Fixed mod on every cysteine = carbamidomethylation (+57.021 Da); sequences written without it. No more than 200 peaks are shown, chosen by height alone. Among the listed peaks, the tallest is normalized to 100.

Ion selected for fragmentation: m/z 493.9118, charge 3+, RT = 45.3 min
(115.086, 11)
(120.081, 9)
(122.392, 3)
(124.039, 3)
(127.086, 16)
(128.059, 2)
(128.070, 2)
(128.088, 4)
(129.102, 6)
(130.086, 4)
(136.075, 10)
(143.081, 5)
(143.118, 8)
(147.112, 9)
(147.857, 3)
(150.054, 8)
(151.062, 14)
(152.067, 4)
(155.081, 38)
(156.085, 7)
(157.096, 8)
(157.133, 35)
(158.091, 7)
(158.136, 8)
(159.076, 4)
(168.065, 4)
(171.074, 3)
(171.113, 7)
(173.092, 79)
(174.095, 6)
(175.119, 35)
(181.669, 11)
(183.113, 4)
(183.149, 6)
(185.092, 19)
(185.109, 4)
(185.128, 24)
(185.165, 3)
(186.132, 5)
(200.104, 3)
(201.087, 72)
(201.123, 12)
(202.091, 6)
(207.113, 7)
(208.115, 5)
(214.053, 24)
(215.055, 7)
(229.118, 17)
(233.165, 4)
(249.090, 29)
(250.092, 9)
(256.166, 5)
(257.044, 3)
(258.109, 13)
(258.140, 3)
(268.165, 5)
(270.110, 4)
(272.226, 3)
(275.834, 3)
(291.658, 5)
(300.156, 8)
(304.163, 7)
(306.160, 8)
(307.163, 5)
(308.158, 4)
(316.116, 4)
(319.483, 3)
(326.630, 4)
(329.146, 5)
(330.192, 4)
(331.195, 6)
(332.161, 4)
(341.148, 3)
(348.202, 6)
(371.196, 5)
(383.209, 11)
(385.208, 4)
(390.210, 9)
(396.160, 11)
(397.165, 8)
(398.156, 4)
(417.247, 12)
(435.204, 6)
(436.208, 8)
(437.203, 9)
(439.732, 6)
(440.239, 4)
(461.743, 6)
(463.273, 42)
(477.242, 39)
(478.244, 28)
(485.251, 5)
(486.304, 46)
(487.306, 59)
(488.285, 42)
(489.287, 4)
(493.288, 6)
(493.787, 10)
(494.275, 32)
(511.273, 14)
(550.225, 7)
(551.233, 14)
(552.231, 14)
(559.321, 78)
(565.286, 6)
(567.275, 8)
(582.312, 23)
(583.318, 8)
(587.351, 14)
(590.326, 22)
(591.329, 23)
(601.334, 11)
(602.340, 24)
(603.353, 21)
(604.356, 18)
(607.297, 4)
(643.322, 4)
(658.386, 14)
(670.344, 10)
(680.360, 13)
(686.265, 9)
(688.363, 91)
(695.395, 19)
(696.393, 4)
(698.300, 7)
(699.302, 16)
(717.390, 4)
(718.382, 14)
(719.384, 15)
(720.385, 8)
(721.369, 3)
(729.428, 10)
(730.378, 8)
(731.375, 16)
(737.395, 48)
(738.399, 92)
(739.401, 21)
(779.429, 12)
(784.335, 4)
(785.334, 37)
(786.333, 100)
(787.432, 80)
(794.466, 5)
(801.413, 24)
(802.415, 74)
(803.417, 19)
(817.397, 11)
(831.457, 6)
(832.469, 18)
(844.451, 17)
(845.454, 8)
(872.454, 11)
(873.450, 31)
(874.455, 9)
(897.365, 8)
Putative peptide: DPQDTEVLAQAHR
Estimated probability: 0.90
Formula: C61H98N20O23 | Monoisotopic mass: 1478.7114 Da | Mass error: +1.5 ppm | Bond coverage: 7 of 12 | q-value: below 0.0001 | Protein: Aspartate--tRNA(Asp/Asn) ligase (aspS, P9WFW3) | Location: 52-64 | Measured neutral mass: 1478.714 Da
What each peak is: [(175.12, "y1 +R"), (383.21, "y3 +AH"), (511.27, "y4 +Q"), (582.31, "y5 +A"), (291.66, "y5^2+"), (695.40, "y6 +L"), (348.20, "y6^2+"), (794.47, "y7 +V"), (341.15, "b3 +DPQ"), (686.27, "b6 +DTE"), (785.33, "b7 +V"), (158.09, "y1-17"), (565.29, "y5-17"), (185.09, "a2"), (583.32, "y5 isotope"), (696.39, "y6 isotope")]
Likely co-fragmented peptide: AEVEAALER, 2+, precursor 494.26. Ions: b2 201.09, b3 300.16, y2 304.16, y3 417.25, y4 488.29, y5 559.32, y6 688.36, y7 787.43

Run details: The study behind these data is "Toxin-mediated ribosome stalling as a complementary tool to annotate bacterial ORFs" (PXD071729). The sample material stems from Mycobacterium tuberculosis H37Rv. The protease used was trypsin. Spectrometer: Orbitrap Eclipse.